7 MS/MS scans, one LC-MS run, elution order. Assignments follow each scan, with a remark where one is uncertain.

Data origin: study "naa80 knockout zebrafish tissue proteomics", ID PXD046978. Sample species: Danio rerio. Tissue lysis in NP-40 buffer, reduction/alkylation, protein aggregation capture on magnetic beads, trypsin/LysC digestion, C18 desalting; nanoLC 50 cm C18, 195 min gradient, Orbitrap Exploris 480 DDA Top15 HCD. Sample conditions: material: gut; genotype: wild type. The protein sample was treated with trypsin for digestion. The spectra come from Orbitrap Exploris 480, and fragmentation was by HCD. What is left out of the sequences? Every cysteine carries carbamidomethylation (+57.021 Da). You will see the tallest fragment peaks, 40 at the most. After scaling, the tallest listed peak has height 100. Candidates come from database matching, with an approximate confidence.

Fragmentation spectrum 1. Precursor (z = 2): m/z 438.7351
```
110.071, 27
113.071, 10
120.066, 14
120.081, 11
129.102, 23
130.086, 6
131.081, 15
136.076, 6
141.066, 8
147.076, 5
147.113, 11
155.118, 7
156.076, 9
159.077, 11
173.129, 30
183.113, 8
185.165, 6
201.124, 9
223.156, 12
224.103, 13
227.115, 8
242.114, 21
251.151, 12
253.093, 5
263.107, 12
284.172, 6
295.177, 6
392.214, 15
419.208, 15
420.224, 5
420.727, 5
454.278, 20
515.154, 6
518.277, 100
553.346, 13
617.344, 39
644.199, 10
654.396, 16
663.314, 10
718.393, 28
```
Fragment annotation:
| m/z | ion |
|---|---|
| 263.107 | y2 +PM[Oxidation] |
| 419.208 | y3 +R |
| 518.277 | y4 +V |
| 617.344 | y5 +V |
| 718.393 | y6 +T |
| 159.077 | b2 +GT |
| 454.278 | y4-CH4SO |
| 553.346 | y5-CH4SO |
| 654.396 | y6-CH4SO |
| 141.066 | b2-H2O |
| 242.114 | b3-H2O |
| 131.081 | a2 |
| 173.129 | int TV-CO |
| 183.113 | int TV-H2O |
| 201.124 | int TV |
Putative peptide: GTTVVRPM[Oxidation]
Confidence in the match: high, 99%
Calculated monoisotopic mass: 875.4535 Da; Precursor error: +2.5 ppm; Bonds covered: 5 of 7; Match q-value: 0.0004; Source protein: Sucrase-isomaltase, intestinal (si, A0AC58HWA7)

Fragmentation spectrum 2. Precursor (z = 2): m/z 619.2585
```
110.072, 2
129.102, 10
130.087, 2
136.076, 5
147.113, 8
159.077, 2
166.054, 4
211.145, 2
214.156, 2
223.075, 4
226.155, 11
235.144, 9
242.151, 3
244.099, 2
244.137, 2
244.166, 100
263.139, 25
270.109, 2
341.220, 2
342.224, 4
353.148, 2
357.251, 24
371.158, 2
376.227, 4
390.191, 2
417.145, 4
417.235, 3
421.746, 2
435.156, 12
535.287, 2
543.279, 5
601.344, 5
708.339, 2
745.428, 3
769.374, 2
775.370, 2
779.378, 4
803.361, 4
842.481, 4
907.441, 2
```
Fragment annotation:
| m/z | ion |
|---|---|
| 166.054 | y1 +M[Oxidation] |
| 223.075 | y2 +G |
| 435.156 | y4 +PD |
| 803.361 | b7 |
| 159.077 | y2-CH4SO |
| 371.158 | y4-CH4SO |
| 417.145 | y4-H2O |
| 775.370 | a7 |
Putative peptide: MEKDEGIPDGM[Oxidation]
Confidence in the match: medium, 65%

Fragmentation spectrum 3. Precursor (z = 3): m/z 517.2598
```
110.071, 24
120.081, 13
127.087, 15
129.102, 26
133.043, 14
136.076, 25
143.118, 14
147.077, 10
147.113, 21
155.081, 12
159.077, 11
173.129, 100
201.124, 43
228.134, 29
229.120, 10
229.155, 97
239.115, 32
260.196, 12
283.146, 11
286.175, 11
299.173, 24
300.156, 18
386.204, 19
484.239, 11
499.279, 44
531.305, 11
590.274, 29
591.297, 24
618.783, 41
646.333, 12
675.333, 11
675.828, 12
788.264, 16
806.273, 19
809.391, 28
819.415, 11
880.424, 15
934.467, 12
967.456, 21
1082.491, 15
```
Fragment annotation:
| m/z | ion |
|---|---|
| 147.113 | y1 +K |
| 531.305 | y4 +NNR |
| 646.333 | y5 +D |
| 809.391 | y6 +Y |
| 880.424 | y7 +A |
| 967.456 | y8 +S |
| 484.239 | y8^2 |
| 1082.491 | y9 +D |
| 590.274 | y10^2 +P |
| 618.783 | y11^2 +G |
| 675.333 | y12^2 +L |
| 201.124 | b2 +SI |
| 129.102 | y1-H2O |
| 173.129 | a2 |
| 127.087 | int GP-CO |
| 155.081 | int GP |
| 159.077 | int SA |
| 136.076 | imm. Y |
Putative peptide: SILGPDSAYDNNRK
Confidence in the match: high, 99%
Calculated monoisotopic mass: 1548.7532 Da; Precursor error: +2.8 ppm; Bonds covered: 10 of 13; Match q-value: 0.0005; Source protein: UDP-glucose ceramide glucosyltransferase-like 1 (uggt1, A0A8M9QEQ5)

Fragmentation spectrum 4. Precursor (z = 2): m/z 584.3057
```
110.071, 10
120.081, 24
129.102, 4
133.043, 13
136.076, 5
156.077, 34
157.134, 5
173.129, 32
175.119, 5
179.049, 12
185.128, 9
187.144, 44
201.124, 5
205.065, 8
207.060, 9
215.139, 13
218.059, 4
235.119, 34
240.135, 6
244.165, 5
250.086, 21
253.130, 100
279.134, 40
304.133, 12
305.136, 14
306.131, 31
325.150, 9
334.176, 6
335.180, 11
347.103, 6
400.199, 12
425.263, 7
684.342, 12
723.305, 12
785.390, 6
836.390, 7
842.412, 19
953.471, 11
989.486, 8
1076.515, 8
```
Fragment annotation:
| m/z | ion |
|---|---|
| 953.471 | y8 |
| 215.139 | b2 +TL |
| 187.144 | a2 |
| 110.071 | imm. H |
Putative peptide: TLAEQEHQIV
Confidence in the match: very low, 25%

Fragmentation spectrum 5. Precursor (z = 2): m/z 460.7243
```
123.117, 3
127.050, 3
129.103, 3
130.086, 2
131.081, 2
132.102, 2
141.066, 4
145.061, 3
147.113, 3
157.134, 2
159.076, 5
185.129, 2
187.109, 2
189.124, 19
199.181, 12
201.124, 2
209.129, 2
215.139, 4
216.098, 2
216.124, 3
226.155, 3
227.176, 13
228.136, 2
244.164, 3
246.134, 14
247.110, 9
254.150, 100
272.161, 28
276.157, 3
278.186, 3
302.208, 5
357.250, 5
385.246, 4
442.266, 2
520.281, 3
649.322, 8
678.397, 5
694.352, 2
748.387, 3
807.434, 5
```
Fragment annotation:
| m/z | ion |
|---|---|
| 147.113 | y1 +K |
| 520.281 | y4 +EML |
| 649.322 | y5 +E |
| 748.387 | y6 +V |
| 129.103 | y1-H2O |
| 130.086 | y1-NH3 |
| 145.061 | a2 |
Putative peptide: GDVEEMLK
Confidence in the match: fairly high, 85%
Calculated monoisotopic mass: 919.4321 Da; Precursor error: +2.1 ppm; Bonds covered: 4 of 7; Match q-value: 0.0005; Source protein: Xaa-Pro dipeptidase (pepd, Q7SXT5)

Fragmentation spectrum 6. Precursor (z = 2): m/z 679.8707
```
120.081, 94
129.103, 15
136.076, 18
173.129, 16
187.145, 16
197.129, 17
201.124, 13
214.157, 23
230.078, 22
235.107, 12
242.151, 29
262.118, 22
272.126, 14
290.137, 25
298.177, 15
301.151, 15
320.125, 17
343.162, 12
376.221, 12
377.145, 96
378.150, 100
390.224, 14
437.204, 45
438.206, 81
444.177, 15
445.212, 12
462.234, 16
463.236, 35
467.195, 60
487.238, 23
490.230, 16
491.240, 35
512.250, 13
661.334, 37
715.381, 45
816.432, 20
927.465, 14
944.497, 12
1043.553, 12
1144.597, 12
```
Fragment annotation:
| m/z | ion |
|---|---|
| 715.381 | y6 |
| 816.432 | y7 +T |
| 944.497 | y8 +Q |
| 1043.553 | y9 +V |
| 1144.597 | y10 +T |
| 129.103 | y1-H2O |
| 301.151 | y3-H2O |
| 927.465 | y8-NH3 |
| 197.129 | b2-H2O |
| 298.177 | b3-H2O |
| 187.145 | a2 |
Putative peptide: ITTVQTPWLDGK
Confidence in the match: fairly high, 90%
Calculated monoisotopic mass: 1357.7242 Da; Precursor error: +2.0 ppm; Bonds covered: 5 of 11; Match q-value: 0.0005; Source protein: Peptidyl-prolyl cis-trans isomerase (ppib, Q6PBW4)

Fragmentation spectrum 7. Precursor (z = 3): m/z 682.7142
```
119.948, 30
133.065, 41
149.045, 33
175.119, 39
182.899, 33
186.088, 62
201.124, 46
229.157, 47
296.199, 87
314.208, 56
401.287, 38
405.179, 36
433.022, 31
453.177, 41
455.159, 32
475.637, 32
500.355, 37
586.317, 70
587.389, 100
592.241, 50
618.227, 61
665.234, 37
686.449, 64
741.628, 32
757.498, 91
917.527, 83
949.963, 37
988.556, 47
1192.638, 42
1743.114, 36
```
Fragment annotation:
| m/z | ion |
|---|---|
| 175.119 | y1 +R |
| 401.287 | y3 +LL |
| 500.355 | y4 +V |
| 587.389 | y5 +S |
| 686.449 | y6 +V |
| 757.498 | y7 +A |
| 917.527 | y8 +C |
| 988.556 | y9 +A |
| 1192.638 | y11 +GM[Oxidation] |
| 201.124 | b2 +VT |
| 314.208 | b3 +I |
| 296.199 | b3-H2O |
| 186.088 | int GQ |
Putative peptide: VTIVGVGQVGM[Oxidation]ACAVSVLLR as its M+1 isotope
Confidence in the match: high, 99%
Calculated monoisotopic mass: 2044.1173 Da; Bonds covered: 11 of 19; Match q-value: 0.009; Source protein: L-lactate dehydrogenase B-A chain (ldhba, Q9PVK4)